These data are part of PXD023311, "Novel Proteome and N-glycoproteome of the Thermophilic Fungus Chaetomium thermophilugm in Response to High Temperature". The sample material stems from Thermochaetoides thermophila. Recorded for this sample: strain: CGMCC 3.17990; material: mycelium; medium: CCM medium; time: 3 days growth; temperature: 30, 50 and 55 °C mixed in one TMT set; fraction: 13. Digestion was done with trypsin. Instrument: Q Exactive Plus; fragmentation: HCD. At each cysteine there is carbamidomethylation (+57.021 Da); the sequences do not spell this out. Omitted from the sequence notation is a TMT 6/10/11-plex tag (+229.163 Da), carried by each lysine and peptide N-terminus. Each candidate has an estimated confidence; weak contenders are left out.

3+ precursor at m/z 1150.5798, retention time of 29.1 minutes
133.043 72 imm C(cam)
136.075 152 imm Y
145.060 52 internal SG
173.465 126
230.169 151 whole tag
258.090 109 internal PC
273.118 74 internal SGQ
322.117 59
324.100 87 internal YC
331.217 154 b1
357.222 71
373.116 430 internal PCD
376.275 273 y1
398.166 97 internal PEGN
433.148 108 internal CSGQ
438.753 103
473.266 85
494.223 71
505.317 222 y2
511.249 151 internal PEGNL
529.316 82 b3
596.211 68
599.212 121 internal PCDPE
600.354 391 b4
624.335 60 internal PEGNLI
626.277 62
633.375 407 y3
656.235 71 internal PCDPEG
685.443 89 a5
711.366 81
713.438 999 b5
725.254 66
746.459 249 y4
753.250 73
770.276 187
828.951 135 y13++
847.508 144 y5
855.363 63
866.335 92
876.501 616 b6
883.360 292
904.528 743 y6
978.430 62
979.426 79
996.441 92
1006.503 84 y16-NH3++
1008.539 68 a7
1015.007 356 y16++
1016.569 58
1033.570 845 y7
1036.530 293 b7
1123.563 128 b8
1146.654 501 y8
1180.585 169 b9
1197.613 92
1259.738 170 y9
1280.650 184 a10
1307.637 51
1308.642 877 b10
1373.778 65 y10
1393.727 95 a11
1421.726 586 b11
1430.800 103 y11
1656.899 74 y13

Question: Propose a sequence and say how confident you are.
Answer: TPTAIYCSGQIPCDPEGNLIEGTIQEK - 99%